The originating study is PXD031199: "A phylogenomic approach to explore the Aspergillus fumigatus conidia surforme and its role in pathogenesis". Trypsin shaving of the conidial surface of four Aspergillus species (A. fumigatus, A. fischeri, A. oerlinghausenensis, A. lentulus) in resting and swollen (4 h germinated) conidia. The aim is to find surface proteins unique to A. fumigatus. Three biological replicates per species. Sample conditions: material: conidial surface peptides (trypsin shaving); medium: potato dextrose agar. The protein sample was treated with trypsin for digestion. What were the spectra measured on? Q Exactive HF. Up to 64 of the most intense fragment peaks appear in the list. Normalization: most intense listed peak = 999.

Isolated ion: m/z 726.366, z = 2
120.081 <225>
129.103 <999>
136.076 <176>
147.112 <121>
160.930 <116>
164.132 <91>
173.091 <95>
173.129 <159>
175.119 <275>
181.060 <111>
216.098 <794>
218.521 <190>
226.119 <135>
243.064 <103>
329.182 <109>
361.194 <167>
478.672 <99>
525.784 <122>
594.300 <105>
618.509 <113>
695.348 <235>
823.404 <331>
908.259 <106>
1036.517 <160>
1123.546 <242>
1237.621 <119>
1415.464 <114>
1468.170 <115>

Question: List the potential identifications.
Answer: SQLSNVQTGSQFR
Posterior probability: 99%
Runners-up: n/a

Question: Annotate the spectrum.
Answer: y(1) = 175.119 | y(5) = 594.300 | y(6) = 695.348 | y(7) = 823.404 | y(9) = 1036.517 | y(10) = 1123.546 | b(2) = 216.098 | b(3) = 329.182 | imm(F) = 120.081

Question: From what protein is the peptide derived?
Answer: mRNA 3'-end-processing protein rna14 (rna14, Q4WXX4, Aspergillus fumigatus), residues 933 to 945 (not unique: other genes encoding it, 2).